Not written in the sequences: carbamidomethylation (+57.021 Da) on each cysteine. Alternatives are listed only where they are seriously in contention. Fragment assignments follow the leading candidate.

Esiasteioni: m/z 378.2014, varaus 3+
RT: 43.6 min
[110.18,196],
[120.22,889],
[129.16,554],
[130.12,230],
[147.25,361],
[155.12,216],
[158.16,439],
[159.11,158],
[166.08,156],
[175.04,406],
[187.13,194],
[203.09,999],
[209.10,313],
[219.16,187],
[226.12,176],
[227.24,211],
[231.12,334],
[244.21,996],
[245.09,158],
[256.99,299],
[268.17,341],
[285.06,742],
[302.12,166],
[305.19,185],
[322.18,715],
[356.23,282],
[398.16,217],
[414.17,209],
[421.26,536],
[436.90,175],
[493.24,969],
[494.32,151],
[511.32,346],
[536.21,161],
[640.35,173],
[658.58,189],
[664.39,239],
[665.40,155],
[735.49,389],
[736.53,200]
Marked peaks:
175.04 → y1 +R
322.18 → y2 +F
421.26 → y3 +V
536.21 → y4 +D
664.39 → y6 +GA
735.49 → y7 +A
436.90 → y8++ +H
398.16 → b3 +LFH
305.19 → y2-NH3
110.18 → immonium H
120.22 → immonium F
736.53 → y7 iso1
Top hit: LFHAGADVFR
Assignment confidence: secure, 99%
Monoisotopic mass: 1131.5825 Da
Precursor mass error: -0.1 ppm
Share of listed intensity explained: 31%
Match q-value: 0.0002
Protein match: Pyruvate kinase (pyk, A0A1S1P7P5)
Neutral mass: 1131.582 Da
Residues the ladder does not order: L1-F2, G5-A6

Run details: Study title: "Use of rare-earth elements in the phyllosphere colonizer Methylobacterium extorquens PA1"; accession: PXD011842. Origin (species): Methylorubrum extorquens PA1. Experimental condition: strain: PA1; material: bacterial cells; setting: in planta (Arabidopsis thaliana phyllosphere). Enzyme used for proteolysis: trypsin. Mass spectrometer: Orbitrap Fusion. Fragmentation method: HCD. Expect fragment mass errors of up to 0.5 m/z.